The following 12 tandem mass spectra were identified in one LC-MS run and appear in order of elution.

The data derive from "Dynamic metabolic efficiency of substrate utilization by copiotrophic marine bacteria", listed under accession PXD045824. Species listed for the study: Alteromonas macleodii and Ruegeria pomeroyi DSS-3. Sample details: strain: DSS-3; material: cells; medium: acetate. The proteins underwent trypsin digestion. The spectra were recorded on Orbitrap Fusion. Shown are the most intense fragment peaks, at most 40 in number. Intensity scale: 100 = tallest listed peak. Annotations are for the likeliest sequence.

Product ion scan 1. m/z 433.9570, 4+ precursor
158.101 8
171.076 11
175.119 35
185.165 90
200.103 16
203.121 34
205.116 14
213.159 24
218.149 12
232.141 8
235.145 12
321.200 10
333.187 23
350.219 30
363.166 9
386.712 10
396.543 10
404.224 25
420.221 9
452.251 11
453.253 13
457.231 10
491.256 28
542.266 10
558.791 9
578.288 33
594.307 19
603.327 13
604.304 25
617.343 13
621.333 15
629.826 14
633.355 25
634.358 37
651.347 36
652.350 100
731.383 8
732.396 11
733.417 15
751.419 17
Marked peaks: {"175.12": "y1", "558.79": "y9²⁺", "594.31": "y10²⁺", "396.54": "y10³⁺", "629.83": "y11²⁺", "420.22": "y11³⁺"}
Best candidate: ESEEAAQREAEEKAR (prob. 90%)
Bonds covered: 4 of 14
Another precursor seems to contribute: LVHPSSVSSATGR/3 at m/z 433.23, with b2 213.16, y2 232.14, y3 333.19, b3 350.22, y4 404.22, y5 491.26, y6 578.29, b6 621.33

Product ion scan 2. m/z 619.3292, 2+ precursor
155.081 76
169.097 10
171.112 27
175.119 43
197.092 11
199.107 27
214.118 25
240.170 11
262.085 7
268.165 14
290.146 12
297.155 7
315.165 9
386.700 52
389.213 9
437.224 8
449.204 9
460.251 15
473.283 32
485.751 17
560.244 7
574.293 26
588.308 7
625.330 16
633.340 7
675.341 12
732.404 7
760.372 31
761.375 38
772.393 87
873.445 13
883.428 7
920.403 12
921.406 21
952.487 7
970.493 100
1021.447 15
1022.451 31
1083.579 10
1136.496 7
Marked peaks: {"175.12": "y1", "473.28": "y5", "588.31": "y6", "675.34": "y7", "772.39": "y8", "386.70": "y8²⁺", "873.45": "y9", "437.22": "y9²⁺", "970.49": "y10", "485.75": "y10²⁺", "1083.58": "y11", "155.08": "b2", "268.17": "b3", "952.49": "y10-H2O", "240.17": "a3", "171.11": "int. VA", "199.11": "int. PT"}
Best candidate: GPLPTPSDGVAAR (prob. 99%)
Bonds covered: 8 of 12
Another precursor seems to contribute: VNTC(cam)WNAVDR/2 at m/z 617.78, with b2 214.12, y2 290.15, b3 315.17, y3 389.21, y4 460.25, y5 574.29, y6 760.37, y7 920.40, y8 1021.45

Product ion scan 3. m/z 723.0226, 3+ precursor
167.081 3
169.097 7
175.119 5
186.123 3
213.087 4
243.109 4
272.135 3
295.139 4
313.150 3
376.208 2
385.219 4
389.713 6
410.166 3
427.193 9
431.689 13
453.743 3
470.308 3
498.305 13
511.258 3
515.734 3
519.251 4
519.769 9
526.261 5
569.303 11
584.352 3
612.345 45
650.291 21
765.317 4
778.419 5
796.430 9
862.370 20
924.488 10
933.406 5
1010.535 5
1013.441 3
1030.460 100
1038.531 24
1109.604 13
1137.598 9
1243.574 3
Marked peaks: {"175.12": "y1", "519.25": "y5", "650.29": "y6", "765.32": "y7", "862.37": "y8", "431.69": "y8²⁺", "933.41": "y9", "1030.46": "y10", "515.73": "y10²⁺", "1243.57": "y12", "272.14": "b2", "385.22": "b3", "498.31": "b4", "612.35": "b5", "796.43": "b7", "924.49": "b8", "1038.53": "b9", "519.77": "b9²⁺", "1137.60": "b10", "569.30": "b10²⁺", "1013.44": "y10-NH3", "778.42": "b7-H2O", "389.71": "b7-H2O²⁺", "453.74": "b8-H2O²⁺", "511.26": "b9-NH3²⁺", "470.31": "a4", "584.35": "a5", "1010.54": "a9", "1109.60": "a10", "169.10": "int. PA", "213.09": "int. PD", "243.11": "int. QN", "295.14": "int. PSQ-H2O", "313.15": "int. PSQ", "427.19": "int. NPSQ", "526.26": "int. PSQNV"}
Best candidate: RDLINPSQNVPAPDMGTGER (prob. 99%)
Bonds covered: 14 of 19

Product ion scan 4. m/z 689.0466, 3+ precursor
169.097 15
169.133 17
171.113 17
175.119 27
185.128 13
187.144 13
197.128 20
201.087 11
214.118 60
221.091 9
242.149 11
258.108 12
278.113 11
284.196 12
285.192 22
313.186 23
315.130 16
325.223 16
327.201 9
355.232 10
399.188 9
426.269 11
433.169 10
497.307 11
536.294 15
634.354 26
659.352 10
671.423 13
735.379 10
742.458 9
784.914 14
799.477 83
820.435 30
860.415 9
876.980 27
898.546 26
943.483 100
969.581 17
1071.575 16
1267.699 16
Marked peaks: {"175.12": "y1", "943.48": "y9", "1071.58": "y10", "536.29": "y10²⁺", "1267.70": "y12", "634.35": "y12²⁺", "735.38": "y14²⁺", "784.91": "y15²⁺", "820.44": "y16²⁺", "876.98": "y17²⁺", "214.12": "b3", "313.19": "b4", "426.27": "b5", "497.31": "b6", "285.19": "a4", "169.13": "int. PV-CO", "171.11": "int. AV", "185.13": "int. LA", "197.13": "int. PV", "201.09": "int. AE", "242.15": "int. AAV", "284.20": "int. AVL", "325.22": "int. PVK", "355.23": "int. AAVL", "399.19": "int. VSDP"}
Best candidate: AAAVLAVSDPVKPGTAEAIER (prob. 90%)
Bonds covered: 9 of 20
Another precursor seems to contribute: YGGEAVGAGNILVR/2 at m/z 688.37, with b2 221.09, b3 278.11, y6 671.42, y7 742.46, y8 799.48, y9 898.55, y10 969.58

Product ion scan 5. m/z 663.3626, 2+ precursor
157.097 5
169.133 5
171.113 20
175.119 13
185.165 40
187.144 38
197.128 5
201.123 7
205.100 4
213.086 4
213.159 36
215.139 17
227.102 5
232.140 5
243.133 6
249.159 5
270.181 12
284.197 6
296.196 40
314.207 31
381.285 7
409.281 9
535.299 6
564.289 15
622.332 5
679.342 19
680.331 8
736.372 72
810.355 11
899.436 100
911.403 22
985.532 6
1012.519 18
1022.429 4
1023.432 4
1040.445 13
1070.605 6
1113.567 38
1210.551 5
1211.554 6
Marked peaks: {"175.12": "y1", "232.14": "y2", "535.30": "y5", "622.33": "y6", "736.37": "y8", "899.44": "y9", "1012.52": "y10", "1113.57": "y11", "213.16": "b2", "314.21": "b3", "296.20": "b3-H2O", "409.28": "b4-H2O", "185.17": "a2", "157.10": "int. VG", "187.14": "int. TI-CO", "197.13": "int. TI-H2O", "201.12": "int. VT", "215.14": "int. TI"}
Best candidate: LVTIYGGSGFVGR (prob. 99%)
Bonds covered: 8 of 12
Another precursor seems to contribute: LGLETMDNGAFR/2 at m/z 662.32, with b2 171.11, b3 284.20, y5 564.29, y7 810.36, y8 911.40, y9 1040.45, y11 1210.55

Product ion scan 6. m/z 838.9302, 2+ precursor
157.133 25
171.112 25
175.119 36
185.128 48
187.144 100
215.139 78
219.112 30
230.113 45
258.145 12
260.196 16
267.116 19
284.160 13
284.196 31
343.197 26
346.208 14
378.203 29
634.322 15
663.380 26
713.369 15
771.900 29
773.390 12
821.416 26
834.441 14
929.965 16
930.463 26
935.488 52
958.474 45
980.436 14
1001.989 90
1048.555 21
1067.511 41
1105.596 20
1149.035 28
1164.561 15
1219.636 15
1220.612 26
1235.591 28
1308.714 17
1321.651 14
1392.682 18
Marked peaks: {"260.20": "y2", "634.32": "y5", "834.44": "y7", "935.49": "y8", "1048.56": "y9", "1105.60": "y10", "1219.64": "y11", "171.11": "b2", "930.46": "b10"}
Best candidate: VAGTENGITSLQMDIK (prob. 99%)
Bonds covered: 9 of 15

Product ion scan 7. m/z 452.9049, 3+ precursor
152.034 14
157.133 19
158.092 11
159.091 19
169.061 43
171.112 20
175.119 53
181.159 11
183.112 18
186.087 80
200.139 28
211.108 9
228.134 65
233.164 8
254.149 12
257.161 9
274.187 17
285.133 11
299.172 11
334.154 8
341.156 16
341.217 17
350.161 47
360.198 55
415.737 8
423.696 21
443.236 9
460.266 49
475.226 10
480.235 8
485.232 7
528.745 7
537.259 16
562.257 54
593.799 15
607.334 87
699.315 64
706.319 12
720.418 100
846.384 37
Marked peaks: {"175.12": "y1", "360.20": "y3", "475.23": "y4", "562.26": "y5", "699.32": "y6", "350.16": "y6²⁺", "846.38": "y7", "423.70": "y7²⁺", "480.24": "y8²⁺", "537.26": "y9²⁺", "593.80": "y10²⁺", "171.11": "b2", "158.09": "y1-NH3", "341.16": "y6-H2O²⁺", "528.75": "y9-NH3²⁺", "341.22": "int. ILN"}
Best candidate: GILNLFHSDGQR (prob. 99%)
Bonds covered: 9 of 11
Another precursor seems to contribute: GQLFWVR/2 at m/z 453.25, with b2 186.09, y2 274.19, b3 299.17, y3 460.27, y4 607.33, y5 720.42

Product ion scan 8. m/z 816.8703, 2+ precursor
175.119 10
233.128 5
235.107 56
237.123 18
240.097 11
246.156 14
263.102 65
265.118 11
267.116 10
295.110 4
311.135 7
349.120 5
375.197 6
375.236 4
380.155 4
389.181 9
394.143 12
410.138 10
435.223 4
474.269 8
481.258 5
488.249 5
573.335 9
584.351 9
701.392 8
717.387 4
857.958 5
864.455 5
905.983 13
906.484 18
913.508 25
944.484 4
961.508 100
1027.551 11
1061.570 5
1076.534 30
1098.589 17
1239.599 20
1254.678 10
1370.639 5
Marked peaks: {"175.12": "y1", "246.16": "y2", "375.20": "y3", "474.27": "y4", "573.34": "y5", "701.39": "y6", "864.46": "y7", "961.51": "y8", "481.26": "y8²⁺", "1076.53": "y9", "1239.60": "y10", "1370.64": "y11", "263.10": "b2", "394.14": "b3", "944.48": "y8-NH3", "235.11": "a2", "267.12": "int. MY-CO", "295.11": "int. MY", "389.18": "int. PYQ", "410.14": "int. MYD", "488.25": "int. PYQV"}
Best candidate: DFMYDPYQVVEAR (prob. 99%)
Bonds covered: 11 of 12

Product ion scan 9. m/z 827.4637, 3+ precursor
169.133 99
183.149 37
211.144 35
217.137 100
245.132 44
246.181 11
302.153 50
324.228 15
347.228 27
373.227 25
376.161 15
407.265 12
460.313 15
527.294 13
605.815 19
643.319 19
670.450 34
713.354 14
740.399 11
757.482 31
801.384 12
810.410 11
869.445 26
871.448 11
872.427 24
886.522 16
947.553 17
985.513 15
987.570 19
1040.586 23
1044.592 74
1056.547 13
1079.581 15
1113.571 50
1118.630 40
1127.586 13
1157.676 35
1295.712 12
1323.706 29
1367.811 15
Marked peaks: {"246.18": "y2", "347.23": "y3", "460.31": "y4", "670.45": "y6", "757.48": "y7", "886.52": "y8", "987.57": "y9", "1044.59": "y10", "1157.68": "y11", "1367.81": "y13", "947.55": "y17²⁺", "1040.59": "y19²⁺", "1118.63": "y21²⁺", "245.13": "b2", "302.15": "b3", "871.45": "b8", "1113.57": "b10", "605.82": "b11²⁺", "1323.71": "b12", "217.14": "a2", "1295.71": "a12", "183.15": "int. PI-CO", "211.14": "int. PI", "324.23": "int. PII", "527.29": "int. QRIE"}
Best candidate: LMGVADQRIEPIIGTESPLLTVK (prob. 99%)
Bonds covered: 16 of 22

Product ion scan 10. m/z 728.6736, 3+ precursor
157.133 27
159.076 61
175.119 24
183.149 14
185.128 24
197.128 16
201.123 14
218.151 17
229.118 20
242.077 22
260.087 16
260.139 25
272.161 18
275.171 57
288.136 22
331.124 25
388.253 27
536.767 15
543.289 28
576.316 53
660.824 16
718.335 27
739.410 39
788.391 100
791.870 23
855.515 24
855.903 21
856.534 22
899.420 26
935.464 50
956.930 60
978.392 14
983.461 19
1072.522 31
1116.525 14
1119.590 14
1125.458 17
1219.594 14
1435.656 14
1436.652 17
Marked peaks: {"218.15": "y2", "275.17": "y3", "388.25": "y4", "576.32": "y6", "788.39": "y8", "935.46": "y9", "1072.52": "y10", "536.77": "y10²⁺", "1219.59": "y11", "660.82": "y12²⁺", "1435.66": "y13", "718.34": "y13²⁺", "791.87": "y14²⁺", "855.90": "y16²⁺", "899.42": "y17²⁺", "956.93": "y18²⁺", "159.08": "b2", "272.16": "b3", "201.12": "y2-NH3", "157.13": "int. AI-CO", "185.13": "int. AI", "229.12": "int. ID", "242.08": "int. DSG-H2O", "260.09": "int. DSG", "331.12": "int. DSGA", "1436.65": "y13 iso1"}
Best candidate: SAIDSGAFDTFHFPDGMIGAK (prob. 99%)
Bonds covered: 15 of 20

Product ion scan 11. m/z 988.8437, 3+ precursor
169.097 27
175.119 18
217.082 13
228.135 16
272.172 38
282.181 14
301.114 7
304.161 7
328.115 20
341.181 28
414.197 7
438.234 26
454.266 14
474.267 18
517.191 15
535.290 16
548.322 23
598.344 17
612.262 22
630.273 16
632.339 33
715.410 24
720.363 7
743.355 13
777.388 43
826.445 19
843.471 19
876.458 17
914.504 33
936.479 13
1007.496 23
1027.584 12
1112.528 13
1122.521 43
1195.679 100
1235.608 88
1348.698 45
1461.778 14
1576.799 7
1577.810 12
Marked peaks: {"175.12": "y1", "304.16": "y2", "474.27": "y4", "715.41": "y7", "843.47": "y8", "914.50": "y9", "1027.58": "y10", "1195.68": "y12", "598.34": "y12²⁺", "228.14": "b2", "826.45": "y8-NH3", "282.18": "int. LPA", "328.12": "int. PDD", "341.18": "int. PATA", "454.27": "int. PATAI"}
Best candidate: LNMAEVPATAISPDDMLPAIAQGAIGIER (prob. 90%)
Bonds covered: 9 of 28
Another precursor seems to contribute: SEGGADLILDMVGGDYIPR/2 at m/z 989.48, with b2 217.08, y2 272.17, b6 517.19, y4 548.32, b7 630.27, y6 720.36, b8 743.36, y7 777.39, y8 876.46, y9 1007.50, y10 1122.52, y11 1235.61, y12 1348.70, y13 1461.78, y14 1576.80

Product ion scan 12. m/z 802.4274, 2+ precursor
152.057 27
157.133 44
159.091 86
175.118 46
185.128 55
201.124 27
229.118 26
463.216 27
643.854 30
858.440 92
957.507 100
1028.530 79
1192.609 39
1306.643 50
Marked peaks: {"175.12": "y1", "858.44": "y8", "957.51": "y9", "1306.64": "y12", "185.13": "b2", "157.13": "a2", "201.12": "int. ID-CO", "229.12": "int. ID", "463.22": "int. AIDY"}
Best candidate: LAIDYAVNNAGIVDR (prob. 90%)
Bonds covered: 5 of 14